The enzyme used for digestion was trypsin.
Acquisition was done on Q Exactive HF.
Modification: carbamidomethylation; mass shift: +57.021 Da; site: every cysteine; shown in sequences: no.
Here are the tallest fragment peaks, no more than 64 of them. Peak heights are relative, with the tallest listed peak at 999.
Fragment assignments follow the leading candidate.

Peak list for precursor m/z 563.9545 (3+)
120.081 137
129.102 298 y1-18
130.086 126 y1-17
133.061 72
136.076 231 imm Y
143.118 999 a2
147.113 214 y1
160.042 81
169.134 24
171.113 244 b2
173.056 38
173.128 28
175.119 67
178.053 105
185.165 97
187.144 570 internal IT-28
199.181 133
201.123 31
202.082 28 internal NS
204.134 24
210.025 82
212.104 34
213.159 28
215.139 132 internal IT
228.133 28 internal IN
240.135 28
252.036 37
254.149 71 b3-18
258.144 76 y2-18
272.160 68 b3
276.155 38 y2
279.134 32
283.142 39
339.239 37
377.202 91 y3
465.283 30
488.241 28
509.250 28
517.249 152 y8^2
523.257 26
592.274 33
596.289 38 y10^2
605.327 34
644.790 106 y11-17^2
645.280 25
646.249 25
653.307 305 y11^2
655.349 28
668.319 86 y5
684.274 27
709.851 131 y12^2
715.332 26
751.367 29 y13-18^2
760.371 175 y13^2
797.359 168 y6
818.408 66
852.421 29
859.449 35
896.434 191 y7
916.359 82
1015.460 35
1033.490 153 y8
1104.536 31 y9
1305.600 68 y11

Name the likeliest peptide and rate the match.
- GITINSAHVEYQTEK	very high

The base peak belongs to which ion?
The ion at m/z 143.118 is a2, corresponding to the first 2 residues (GI), charge 1+, minus CO.